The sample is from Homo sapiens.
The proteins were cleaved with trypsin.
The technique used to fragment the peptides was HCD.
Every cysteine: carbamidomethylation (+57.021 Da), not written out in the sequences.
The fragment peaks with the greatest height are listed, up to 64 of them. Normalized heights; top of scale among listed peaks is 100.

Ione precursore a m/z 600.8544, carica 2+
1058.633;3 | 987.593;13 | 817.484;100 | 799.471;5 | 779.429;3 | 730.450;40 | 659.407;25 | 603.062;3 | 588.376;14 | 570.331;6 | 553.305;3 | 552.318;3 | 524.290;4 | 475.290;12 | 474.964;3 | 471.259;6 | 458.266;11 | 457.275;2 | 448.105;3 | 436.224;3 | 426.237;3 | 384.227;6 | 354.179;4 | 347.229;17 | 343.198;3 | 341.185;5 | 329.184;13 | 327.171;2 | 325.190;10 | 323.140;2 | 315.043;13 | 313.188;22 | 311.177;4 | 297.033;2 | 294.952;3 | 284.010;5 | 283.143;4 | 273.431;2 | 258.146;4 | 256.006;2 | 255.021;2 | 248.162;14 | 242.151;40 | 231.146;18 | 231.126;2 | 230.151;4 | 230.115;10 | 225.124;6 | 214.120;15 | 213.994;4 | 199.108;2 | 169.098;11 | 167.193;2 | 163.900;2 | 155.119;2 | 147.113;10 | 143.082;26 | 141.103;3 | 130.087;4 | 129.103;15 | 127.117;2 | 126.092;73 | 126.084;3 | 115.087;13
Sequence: AAAK[Acetyl]SAALQVTK
Confidence: 0.99
Next best: n/a
Mods: acetylation on K4
Explained intensity: 78%
From protein: Proline-rich protein PRCC (PRCC, Q92733)
Protein positions: 247-258
Protein's organism: Homo sapiens
Neutral mass: 1199.694 Da
Residues the ladder does not order: none
Marked peaks: {"a2": 115.087, "imm(K(ac)-NH3)": 126.092, "y1-H2O": 129.103, "y1-NH3": 130.087, "b2": 143.082, "y1": 147.113, "b3": 214.120, "internal-SAA": 230.115, "y2-H2O": 230.151, "internal-AK[Acetyl]": 242.151, "y2": 248.162, "internal-K[Acetyl]S": 258.146, "internal-AAK[Acetyl]": 313.188, "internal-AK[Acetyl]S": 329.184, "internal-SAAL": 343.198, "y3": 347.229, "b4": 384.227, "y4-NH3": 458.266, "b5": 471.259, "y4": 475.290, "b6-H2O": 524.290, "y5": 588.376, "y6": 659.407, "y7": 730.450, "y8-H2O": 799.471, "y8": 817.484, "y9": 987.593, "y10": 1058.633}